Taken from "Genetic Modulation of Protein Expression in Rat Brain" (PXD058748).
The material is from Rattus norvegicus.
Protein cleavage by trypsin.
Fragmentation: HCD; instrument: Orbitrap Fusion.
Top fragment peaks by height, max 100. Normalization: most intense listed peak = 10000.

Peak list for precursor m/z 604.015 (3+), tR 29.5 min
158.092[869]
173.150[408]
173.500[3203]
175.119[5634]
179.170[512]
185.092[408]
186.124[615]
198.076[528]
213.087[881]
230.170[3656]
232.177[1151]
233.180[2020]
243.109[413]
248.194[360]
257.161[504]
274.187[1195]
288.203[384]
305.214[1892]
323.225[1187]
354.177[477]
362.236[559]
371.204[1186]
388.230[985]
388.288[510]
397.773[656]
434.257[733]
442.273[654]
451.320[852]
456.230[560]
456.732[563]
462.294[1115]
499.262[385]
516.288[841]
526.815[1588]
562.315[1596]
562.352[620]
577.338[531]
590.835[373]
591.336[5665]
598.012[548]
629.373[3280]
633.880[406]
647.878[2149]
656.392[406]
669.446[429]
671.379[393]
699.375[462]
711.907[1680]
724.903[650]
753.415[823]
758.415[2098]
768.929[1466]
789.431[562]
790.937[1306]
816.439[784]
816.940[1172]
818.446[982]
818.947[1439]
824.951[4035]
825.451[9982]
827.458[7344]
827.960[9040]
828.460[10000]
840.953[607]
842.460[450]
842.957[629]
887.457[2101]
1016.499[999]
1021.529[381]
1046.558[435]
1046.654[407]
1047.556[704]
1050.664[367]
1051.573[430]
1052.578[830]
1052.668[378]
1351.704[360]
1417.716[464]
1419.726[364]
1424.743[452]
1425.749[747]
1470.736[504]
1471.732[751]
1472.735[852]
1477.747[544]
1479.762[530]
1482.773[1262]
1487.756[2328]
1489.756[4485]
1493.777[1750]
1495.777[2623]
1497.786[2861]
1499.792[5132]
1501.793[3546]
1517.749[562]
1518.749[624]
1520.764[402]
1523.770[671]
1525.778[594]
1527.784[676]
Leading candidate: [TMTpro]-GK[TMTpro]EEELQNVR 99%
Modified residues: a TMTpro tag on the N-terminus and a TMTpro tag on K2; Calculated mass: 1809.0242 Da; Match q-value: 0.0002; Protein match: GRIP1-associated protein 1 (Gripap1, Q9JHZ4); Location: 556-565; Organism: Rattus norvegicus; Neutral mass: 1809.023 Da
Marked peaks: {"158.092": "y1-NH3", "175.119": "y1", "257.161": "y2-NH3", "274.187": "y2", "305.214": "intact tag", "362.236": "b1", "371.204": "y3-NH3", "388.230": "y3", "397.773": "b2++", "462.294": "b3++", "499.262": "y4-NH3", "516.288": "y4", "526.815": "b4++", "591.336": "b5++", "598.012": "prec-H2O+++", "629.373": "y5", "647.878": "b6++", "711.907": "b7++", "724.903": "y9++", "758.415": "y6", "768.929": "b8++", "887.457": "y7", "1016.499": "y8"}